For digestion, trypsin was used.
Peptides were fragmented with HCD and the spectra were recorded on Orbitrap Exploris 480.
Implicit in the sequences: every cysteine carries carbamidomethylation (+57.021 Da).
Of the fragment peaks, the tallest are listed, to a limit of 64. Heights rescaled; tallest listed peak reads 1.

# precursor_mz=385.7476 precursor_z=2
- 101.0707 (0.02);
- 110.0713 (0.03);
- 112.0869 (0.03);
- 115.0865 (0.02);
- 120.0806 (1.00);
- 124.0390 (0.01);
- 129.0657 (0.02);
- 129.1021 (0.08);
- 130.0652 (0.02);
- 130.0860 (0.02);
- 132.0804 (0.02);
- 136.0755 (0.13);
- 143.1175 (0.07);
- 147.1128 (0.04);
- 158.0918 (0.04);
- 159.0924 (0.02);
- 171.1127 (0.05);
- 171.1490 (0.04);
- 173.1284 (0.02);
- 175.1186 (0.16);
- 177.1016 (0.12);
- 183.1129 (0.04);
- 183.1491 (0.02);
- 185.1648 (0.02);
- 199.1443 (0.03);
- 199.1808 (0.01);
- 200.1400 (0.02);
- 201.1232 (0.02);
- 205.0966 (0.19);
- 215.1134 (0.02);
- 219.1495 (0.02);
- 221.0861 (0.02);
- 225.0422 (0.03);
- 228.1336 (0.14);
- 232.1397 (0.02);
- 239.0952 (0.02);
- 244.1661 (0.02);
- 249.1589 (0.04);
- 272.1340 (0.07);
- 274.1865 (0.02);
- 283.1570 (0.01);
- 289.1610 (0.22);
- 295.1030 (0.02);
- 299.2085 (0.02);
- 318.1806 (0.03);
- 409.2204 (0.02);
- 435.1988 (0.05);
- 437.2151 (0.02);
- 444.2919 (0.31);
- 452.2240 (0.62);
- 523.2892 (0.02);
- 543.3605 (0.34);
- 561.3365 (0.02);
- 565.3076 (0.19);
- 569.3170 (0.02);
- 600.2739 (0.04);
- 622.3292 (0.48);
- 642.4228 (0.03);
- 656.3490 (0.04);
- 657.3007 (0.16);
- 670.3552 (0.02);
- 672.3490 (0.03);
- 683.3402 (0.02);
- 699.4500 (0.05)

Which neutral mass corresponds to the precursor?
Computed: 769.481 Da. Method: (m/z − 1.00728) × 2.

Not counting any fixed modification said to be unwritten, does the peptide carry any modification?
No, none.

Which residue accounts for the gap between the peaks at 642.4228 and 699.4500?
Measured gap 57.0272 versus residue mass 57.0215: a match to glycine (G).

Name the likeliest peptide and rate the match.
AGVVGLVR [0.99]

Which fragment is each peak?
a2+ (101.0707), imm. R-NH3 (112.0869), b2+ (129.0657), y1-NH3+ (158.0918), y1+ (175.1186), a3+ (200.1400), b3+ (228.1336), y2+ (274.1865), y4+ (444.2919), y5+ (543.3605), y6+ (642.4228), y7+ (699.4500)